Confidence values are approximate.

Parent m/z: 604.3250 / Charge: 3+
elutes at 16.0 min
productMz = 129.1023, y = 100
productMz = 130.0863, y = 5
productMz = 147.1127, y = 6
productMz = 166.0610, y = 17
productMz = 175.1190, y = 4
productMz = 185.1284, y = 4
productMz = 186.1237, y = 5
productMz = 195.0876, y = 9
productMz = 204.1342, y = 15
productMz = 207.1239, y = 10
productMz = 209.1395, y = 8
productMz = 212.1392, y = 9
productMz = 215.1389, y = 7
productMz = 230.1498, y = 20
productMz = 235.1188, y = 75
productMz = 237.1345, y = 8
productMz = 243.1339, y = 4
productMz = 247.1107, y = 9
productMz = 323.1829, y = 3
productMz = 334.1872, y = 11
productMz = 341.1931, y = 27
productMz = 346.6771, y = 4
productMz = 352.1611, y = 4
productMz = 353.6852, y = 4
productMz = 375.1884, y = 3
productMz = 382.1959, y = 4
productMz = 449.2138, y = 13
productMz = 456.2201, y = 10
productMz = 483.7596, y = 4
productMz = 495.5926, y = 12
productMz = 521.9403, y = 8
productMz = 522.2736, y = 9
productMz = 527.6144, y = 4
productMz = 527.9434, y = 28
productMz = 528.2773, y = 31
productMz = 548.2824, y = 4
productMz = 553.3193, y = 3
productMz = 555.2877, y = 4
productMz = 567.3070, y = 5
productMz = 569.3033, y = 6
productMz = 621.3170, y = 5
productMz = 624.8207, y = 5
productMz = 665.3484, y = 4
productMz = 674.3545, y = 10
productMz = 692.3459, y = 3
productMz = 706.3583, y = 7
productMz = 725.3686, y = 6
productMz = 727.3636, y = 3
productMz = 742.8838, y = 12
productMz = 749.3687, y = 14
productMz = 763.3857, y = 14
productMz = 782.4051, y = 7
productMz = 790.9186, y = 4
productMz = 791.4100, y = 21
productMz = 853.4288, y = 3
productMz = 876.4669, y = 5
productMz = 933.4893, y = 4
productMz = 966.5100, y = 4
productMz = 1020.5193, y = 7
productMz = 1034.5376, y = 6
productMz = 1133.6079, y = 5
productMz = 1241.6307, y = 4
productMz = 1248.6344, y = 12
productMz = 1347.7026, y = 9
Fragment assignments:
147.1127 y1
204.1342 y2
341.1931 y3
456.2201 y4
569.3033 y5
706.3583 y6
353.6852 y6++
763.3857 y7
382.1959 y7++
876.4669 y8
1034.5376 y10
1133.6079 y11
567.3070 y11++
1248.6344 y12
624.8207 y12++
1347.7026 y13
674.3545 y13++
742.8838 y14++
495.5926 y14+++
791.4100 y15++
527.9434 y15+++
230.1498 b2
129.1023 y1-H2O
130.0863 y1-NH3
186.1237 y2-H2O
323.1829 y3-H2O
665.3484 y13-H2O++
782.4051 y15-H2O++
212.1392 b2-H2O
334.1872 int PHV
352.1611 int HVN(deam)
449.2138 int PHVN(deam)
548.2824 int PHVN(deam)V
528.2773 y15+++ M+1
Ranking:
1. TKPHVN(deam)VGTIGHIDHGK (99%)
Chemical formula: C79H127N25O24; Calculated monoisotopic mass: 1809.9486 Da; Precursor error: +2.5 ppm; Bond coverage: 14 of 16; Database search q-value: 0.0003; Species: Coprothermobacter proteolyticus

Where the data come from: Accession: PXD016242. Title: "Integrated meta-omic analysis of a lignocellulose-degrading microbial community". Experimental condition: organism: SEM1b microbial consortium (Ruminiclostridium thermocellum, Coprothermobacter proteolyticus, Methanothermobacter thermautotrophicus and others); material: cells from culture; medium: spruce cellulose medium; time: 23 h. Proteins were cut into peptides with trypsin. Acquisition details: instrument Q Exactive, fragmentation HCD.